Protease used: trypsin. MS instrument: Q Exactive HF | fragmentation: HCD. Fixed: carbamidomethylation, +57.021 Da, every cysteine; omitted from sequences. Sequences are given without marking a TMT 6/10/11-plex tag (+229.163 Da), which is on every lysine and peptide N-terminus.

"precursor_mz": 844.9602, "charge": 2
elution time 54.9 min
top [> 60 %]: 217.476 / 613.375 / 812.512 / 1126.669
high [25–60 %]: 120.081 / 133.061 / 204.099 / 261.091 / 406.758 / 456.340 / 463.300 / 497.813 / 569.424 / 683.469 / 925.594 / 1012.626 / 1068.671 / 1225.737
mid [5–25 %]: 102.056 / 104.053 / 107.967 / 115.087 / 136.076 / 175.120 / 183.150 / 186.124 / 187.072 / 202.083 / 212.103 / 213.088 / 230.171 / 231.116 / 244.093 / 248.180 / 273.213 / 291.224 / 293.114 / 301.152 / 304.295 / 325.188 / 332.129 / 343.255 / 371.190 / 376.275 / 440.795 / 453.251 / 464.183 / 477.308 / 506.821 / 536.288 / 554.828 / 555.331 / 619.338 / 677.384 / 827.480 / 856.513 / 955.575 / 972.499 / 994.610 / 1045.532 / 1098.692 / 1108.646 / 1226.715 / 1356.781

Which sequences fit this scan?
LIINELSNVMEAN (prob. 99%)

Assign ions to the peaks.
133.06  y1 +N
204.10  y2 +A
464.18  y4 +ME
343.26  b1 +L
456.34  b2 +I
569.42  b3 +I
683.47  b4 +N
812.51  b5 +E
925.59  b6 +L
1012.63  b7 +S
1126.67  b8 +N
1225.74  b9 +V
1356.78  b10 +M
187.07  y2-NH3
994.61  b7-H2O
202.08  internal-SN
231.12  internal-VM
244.09  internal-NE
261.09  internal-ME
301.15  internal-SNV
332.13  internal-MEA
102.06  immonium E
104.05  immonium M
230.17  tag ion